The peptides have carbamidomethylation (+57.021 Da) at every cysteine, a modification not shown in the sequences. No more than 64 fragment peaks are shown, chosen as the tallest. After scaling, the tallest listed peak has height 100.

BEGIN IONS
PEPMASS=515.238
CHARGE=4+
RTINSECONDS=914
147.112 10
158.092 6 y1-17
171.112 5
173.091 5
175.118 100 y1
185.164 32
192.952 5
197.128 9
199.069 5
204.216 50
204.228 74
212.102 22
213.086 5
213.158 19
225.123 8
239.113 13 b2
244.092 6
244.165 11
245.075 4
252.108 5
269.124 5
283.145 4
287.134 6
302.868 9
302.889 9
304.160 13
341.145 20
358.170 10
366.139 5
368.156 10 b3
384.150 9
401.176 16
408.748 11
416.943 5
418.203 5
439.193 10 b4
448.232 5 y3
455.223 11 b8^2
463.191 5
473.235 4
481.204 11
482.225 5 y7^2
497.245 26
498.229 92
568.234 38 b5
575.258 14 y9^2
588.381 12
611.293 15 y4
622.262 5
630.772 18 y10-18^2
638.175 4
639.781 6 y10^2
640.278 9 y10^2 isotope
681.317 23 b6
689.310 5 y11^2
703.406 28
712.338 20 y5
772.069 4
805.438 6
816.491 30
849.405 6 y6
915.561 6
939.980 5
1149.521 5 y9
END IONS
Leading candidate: THEAEIVEGENHTYCIR - 0.99
PTMs: only the fixed ones
Formula: C86H132N26O31S
Backbone bonds with an ion: 13 of 16
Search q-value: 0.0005
Species: Mus musculus

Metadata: The sample derives from Mus musculus. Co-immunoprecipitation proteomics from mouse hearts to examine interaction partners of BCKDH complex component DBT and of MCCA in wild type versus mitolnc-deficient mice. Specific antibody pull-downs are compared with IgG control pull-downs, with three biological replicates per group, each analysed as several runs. Recorded for this sample: treatment: anti-DBT antibody pull-down. Digested with trypsin. Instrument: Q Exactive, HCD.